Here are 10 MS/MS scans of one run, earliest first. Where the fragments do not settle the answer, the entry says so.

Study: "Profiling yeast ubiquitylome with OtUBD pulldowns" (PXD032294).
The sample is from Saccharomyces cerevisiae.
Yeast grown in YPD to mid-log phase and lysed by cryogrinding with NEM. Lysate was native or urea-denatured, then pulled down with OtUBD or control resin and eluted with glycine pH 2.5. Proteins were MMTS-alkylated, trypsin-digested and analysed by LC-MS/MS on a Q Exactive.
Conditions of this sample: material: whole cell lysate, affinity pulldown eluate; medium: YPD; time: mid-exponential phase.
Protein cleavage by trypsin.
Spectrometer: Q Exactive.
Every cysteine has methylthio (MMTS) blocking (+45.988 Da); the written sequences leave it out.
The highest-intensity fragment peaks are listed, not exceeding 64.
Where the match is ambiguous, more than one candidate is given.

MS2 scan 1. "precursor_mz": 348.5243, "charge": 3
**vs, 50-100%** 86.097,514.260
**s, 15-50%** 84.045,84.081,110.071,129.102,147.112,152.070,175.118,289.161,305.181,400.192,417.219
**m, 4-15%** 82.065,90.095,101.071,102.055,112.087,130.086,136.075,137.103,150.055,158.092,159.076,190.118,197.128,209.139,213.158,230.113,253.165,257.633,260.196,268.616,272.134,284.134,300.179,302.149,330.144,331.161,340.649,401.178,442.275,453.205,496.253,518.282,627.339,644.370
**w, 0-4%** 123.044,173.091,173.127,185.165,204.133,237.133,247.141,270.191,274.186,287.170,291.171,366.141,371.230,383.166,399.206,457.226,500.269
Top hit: IREDLQNR - confident
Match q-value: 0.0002
Neutral mass: 1042.551 Da
Fragment annotation: {"L/I immonium": 86.097, "b4+": 514.260, "y3-NH3+": 400.192, "y3+": 417.219, "y2+": 289.161, "y1+": 175.118, "E-H2O immonium": 84.045, "internal RED": 401.178, "b2-NH3+": 253.165, "Q immonium": 101.071, "y2-NH3+": 272.134, "b5+": 627.339, "E immonium": 102.055, "b4-H2O+": 496.253, "b4++": 257.633, "y1-NH3+": 158.092, "R-NH3 immonium": 112.087, "internal RED-H2O": 383.166, "y7-NH3++": 457.226, "b2+": 270.191, "y3-H2O+": 399.206}

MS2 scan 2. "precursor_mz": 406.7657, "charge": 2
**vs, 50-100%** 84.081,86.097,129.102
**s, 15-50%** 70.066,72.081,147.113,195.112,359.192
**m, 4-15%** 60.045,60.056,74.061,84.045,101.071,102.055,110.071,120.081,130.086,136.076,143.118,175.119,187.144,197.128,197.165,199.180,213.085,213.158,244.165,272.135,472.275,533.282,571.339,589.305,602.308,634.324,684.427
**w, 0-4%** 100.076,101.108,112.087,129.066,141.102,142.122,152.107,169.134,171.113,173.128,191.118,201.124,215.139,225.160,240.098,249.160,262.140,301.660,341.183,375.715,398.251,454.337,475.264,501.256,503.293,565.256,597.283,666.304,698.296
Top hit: KIVIPDK - confident
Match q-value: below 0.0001
Protein: ERAD-associated E3 ubiquitin-protein ligase HRD1 (HRD1, Q08109)
Neutral mass: 811.517 Da
Fragment annotation: {"L/I immonium": 86.097, "K-NH3 immonium": 84.081, "y1-H2O+": 129.102, "y3+": 359.192, "P immonium": 70.066, "V immonium": 72.081, "y1+": 147.113, "y1-NH3+": 130.086, "y5+": 571.339, "y4+": 472.275, "y6+": 684.427, "internal IV": 213.158, "internal PD": 213.085, "a1+": 101.108, "b4+": 454.337, "prec-NH3++": 398.251, "b2-NH3+": 225.160, "y2+": 262.140, "y3-H2O+": 341.183}

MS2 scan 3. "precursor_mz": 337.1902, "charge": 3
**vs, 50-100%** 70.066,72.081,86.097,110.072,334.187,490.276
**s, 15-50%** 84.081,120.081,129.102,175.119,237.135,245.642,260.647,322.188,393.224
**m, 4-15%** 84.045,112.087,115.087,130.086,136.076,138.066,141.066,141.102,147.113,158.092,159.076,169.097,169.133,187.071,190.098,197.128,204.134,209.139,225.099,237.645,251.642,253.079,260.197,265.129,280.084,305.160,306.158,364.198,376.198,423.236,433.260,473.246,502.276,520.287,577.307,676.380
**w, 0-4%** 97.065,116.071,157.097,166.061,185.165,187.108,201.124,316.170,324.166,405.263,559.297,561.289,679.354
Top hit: YRIGLMEK - tentative
Neutral mass: 1008.549 Da
Fragment annotation: {"b4+": 490.276, "L/I immonium": 86.097, "K-NH3 immonium": 84.081, "b4++": 245.642, "y4++": 260.647, "b4-NH3++": 237.135, "y1-H2O+": 129.102, "y5+": 577.307, "y1+": 147.113, "y1-NH3+": 130.086, "b4-NH3+": 473.246, "b3+": 433.260, "E-H2O immonium": 84.045, "y4+": 520.287, "y4-H2O++": 251.642, "y4-H2O+": 502.276, "Y immonium": 136.076, "R-NH3 immonium": 112.087, "y5-H2O+": 559.297, "a3+": 405.263}

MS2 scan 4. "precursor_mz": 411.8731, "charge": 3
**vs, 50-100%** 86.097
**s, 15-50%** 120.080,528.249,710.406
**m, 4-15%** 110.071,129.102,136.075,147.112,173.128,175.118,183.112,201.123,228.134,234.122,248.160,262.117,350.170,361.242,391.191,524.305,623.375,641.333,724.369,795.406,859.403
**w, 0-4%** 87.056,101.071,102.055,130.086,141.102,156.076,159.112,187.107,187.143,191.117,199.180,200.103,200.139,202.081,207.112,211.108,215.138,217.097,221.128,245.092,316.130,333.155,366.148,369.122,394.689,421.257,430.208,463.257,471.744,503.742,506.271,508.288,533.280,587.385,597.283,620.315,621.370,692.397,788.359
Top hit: INFAM[+15.9949]IHTDR - confident
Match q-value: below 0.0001
Protein: Ribose-phosphate pyrophosphokinase 1 (PRS1, P32895)
Neutral mass: 1232.597 Da
Fragment annotation: {"L/I immonium": 86.097, "F immonium": 120.080, "y4+": 528.249, "y1+": 175.118, "y5+": 641.333, "internal NF-CO": 234.122, "y3+": 391.191, "y6-CH4SO+": 724.369, "y7-CH4SO+": 795.406, "y7+": 859.403, "b2+": 228.134, "H immonium": 110.071, "internal NF": 262.117, "y7++": 430.208, "y6+": 788.359, "y6++": 394.689, "y8++": 503.742, "internal FAM[+15.9949]": 366.148, "N immonium": 87.056, "internal NFA": 333.155, "y8-CH4SO++": 471.744, "b2-NH3+": 211.108, "a2+": 200.139}

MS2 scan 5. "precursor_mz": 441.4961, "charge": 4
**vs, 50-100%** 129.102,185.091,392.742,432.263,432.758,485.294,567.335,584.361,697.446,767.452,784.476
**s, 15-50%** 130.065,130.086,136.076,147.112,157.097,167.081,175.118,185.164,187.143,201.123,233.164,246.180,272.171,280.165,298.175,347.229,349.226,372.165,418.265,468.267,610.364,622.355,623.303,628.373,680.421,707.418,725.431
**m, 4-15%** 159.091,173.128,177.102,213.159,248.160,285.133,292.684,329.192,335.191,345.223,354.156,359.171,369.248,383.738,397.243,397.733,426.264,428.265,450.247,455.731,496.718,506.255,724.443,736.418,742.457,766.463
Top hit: KTIHFYHTLGFATVK - fairly confident
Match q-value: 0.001
Protein: ATP-dependent 6-phosphofructokinase subunit alpha (PFK1, P16861)
Neutral mass: 1761.955 Da
Fragment annotation: {"y1-H2O+": 129.102, "y1+": 147.112, "y6+": 622.355, "y1-NH3+": 130.086, "y2+": 246.180, "y3+": 347.229, "y4+": 418.265, "y4-NH3++": 201.123, "Y immonium": 136.076, "b7-NH3++": 455.731, "b8-NH3++": 506.255}

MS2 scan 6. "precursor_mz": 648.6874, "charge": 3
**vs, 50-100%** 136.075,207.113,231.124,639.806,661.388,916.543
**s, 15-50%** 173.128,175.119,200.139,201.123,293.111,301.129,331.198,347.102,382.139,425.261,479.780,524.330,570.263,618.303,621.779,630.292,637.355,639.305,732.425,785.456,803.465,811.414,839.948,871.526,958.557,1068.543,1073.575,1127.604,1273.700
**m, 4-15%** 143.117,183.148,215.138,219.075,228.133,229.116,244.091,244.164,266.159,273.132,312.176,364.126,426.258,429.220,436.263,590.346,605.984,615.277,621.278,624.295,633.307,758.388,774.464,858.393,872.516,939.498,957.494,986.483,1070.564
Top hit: KHYEISIDSPIHVLHR - confident
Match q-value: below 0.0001
Protein: Arrestin-related trafficking adapter 3 (ALY2, P47029)
Neutral mass: 1943.040 Da
Fragment annotation: {"y5+": 661.388, "Y immonium": 136.075, "y1+": 175.119, "y4+": 524.330, "y5++": 331.198, "y9+": 1073.575, "y3+": 425.261, "y7+": 871.526, "y8+": 958.557, "y8++": 479.780, "y14++": 839.948, "y11++": 637.355, "y11+": 1273.700, "y6+": 774.464, "b2+": 266.159, "b6+": 758.388, "y7++": 436.263, "y15+++": 605.984, "b8+": 986.483, "y2+": 312.176, "b3+": 429.220}

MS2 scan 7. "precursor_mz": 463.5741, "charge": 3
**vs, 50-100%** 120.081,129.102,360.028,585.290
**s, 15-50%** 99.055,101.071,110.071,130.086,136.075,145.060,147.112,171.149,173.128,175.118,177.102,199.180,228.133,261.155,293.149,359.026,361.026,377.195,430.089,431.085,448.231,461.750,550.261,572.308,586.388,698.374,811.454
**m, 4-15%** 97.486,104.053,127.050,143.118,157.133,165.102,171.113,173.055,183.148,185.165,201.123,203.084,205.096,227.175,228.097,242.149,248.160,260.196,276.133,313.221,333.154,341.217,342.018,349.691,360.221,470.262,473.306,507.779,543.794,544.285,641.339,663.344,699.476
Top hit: GSTGFQILHAAMR - confident
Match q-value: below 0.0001
Protein: Pumilio homology domain family member 6 (PUF6, Q04373)
Neutral mass: 1387.700 Da
Fragment annotation: {"F immonium": 120.081, "y5+": 585.290, "y6+": 698.374, "H immonium": 110.071, "y4+": 448.231, "y1+": 175.118, "y7+": 811.454, "y5++": 293.149, "y10++": 572.308, "Q immonium": 101.071, "y8-NH3++": 461.750, "b2+": 145.060, "y3+": 377.195, "internal GFQ": 333.154, "y9++": 543.794, "y6++": 349.691, "y8++": 470.262, "b2-H2O+": 127.050, "M immonium": 104.053, "b3-H2O+": 228.097}

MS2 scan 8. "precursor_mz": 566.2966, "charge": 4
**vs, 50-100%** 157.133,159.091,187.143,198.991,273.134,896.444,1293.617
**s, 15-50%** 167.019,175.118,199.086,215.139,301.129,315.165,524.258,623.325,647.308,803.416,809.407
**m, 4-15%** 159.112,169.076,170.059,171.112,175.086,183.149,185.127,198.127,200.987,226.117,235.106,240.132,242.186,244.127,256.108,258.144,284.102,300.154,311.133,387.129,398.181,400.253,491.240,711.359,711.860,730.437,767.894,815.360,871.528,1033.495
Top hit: NWLGSVALKPYHSWVYWR - confident
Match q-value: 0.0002
Protein: Mannan polymerase II complex ANP1 subunit (ANP1, P32629)
Neutral mass: 2261.157 Da
Fragment annotation: {"a2+": 273.134, "y6+": 896.444, "y9+": 1293.617, "W immonium": 159.091, "internal AL-CO": 157.133, "y5+": 809.407, "y3+": 524.258, "y4+": 623.325, "y9++": 647.308, "y1+": 175.118, "y12++": 803.416, "internal GSVA": 315.165, "b2+": 301.129, "internal LG": 171.112, "y7+": 1033.495, "internal AL": 185.127, "internal LGS-H2O": 240.132, "internal LGS": 258.144, "y10++ M+1": 711.860, "b2-NH3+": 284.102, "y11++": 767.894, "internal GSV-H2O": 226.117, "internal GSV": 244.127, "y10++": 711.359, "internal LK": 242.186, "internal PYH": 398.181}

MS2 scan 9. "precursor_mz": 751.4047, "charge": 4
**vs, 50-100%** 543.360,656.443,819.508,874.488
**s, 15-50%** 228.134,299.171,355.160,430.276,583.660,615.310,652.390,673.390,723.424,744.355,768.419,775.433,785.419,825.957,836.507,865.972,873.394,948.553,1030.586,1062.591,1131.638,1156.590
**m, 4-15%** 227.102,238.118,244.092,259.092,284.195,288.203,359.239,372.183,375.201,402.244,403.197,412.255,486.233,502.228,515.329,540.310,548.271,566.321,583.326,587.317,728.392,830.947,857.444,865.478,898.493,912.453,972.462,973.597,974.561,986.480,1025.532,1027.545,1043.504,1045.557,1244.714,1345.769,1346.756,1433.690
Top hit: AVLPEQFLEEVPTGFTITGHIAHLNLR - confident
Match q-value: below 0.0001
Protein: tRNA (guanine(37)-N(1))-methyltransferase (TRM5, P38793)
Neutral mass: 3001.590 Da
Fragment annotation: {"y16++": 874.488, "y10+": 1131.638, "y6+": 723.424, "internal PEQ": 355.160, "y14++": 775.433, "y15++": 825.957, "internal LN": 228.134, "y9+": 1030.586, "b10+": 1156.590, "y5+": 652.390, "internal PEQFLE": 744.355, "internal PEQFL": 615.310, "y7+": 836.507, "y16+++ M+1": 583.660, "y16-NH3++": 865.972, "b7+": 785.419, "y12++": 673.390, "b9+": 1027.545, "y16+++": 583.326, "internal PEQF": 502.228, "y12+": 1345.769, "b3+": 284.195, "y10++": 566.321, "y16-H2O++": 865.478, "internal PE": 227.102, "y4+": 515.329, "y11+": 1244.714, "y2+": 288.203, "b8+": 898.493, "y3+": 402.244, "internal EE": 259.092, "internal PTGF": 403.197}

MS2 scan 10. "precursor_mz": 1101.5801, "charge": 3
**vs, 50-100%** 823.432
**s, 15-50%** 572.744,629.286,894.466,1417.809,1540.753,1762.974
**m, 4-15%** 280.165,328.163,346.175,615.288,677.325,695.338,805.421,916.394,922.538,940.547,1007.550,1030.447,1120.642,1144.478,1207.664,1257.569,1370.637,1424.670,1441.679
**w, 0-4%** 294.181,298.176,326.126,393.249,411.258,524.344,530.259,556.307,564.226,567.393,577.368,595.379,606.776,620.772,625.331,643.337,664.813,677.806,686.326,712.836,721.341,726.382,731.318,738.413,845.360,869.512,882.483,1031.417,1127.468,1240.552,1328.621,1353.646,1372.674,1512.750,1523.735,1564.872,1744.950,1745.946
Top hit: IMGHYENANNLLAVPTFPLSLLAPPTSFFK - confident
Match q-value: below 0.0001
Protein: Sec sixty-one protein homolog (SSH1, P38353)
Neutral mass: 3301.718 Da
Fragment annotation: {"y7+": 823.432, "y16+": 1762.974, "b14+": 1540.753, "y8+": 894.466, "y13+": 1417.809, "b10++": 572.744, "b11++": 629.286, "b13+": 1441.679, "b11+": 1257.569, "y9+": 1007.550, "internal PTF-H2O": 328.163, "b10+": 1144.478, "b12+": 1370.637, "y7-H2O+": 805.421, "y10+": 1120.642, "y11+": 1207.664, "b8+": 916.394, "b9+": 1030.447, "b12-NH3++": 677.325, "internal VPT-H2O": 280.165, "b13-NH3+": 1424.670, "internal PTF": 346.175, "internal PLSLL": 524.344, "b11-NH3++": 620.772, "b14-NH3+": 1523.735, "internal VPT": 298.176, "internal PLSLLA": 595.379, "b6+": 731.318, "internal PPTSF": 530.259, "y16-NH3+": 1745.946, "b13++": 721.341, "b11-NH3+": 1240.552, "b13-NH3++": 712.836, "b10-NH3++": 564.226, "b7+": 845.360, "b10-NH3+": 1127.468, "y6+": 726.382, "y16-H2O+": 1744.950, "internal PLSL": 411.258, "y2+": 294.181, "a14+": 1512.750, "y14+": 1564.872, "internal MGH": 326.126}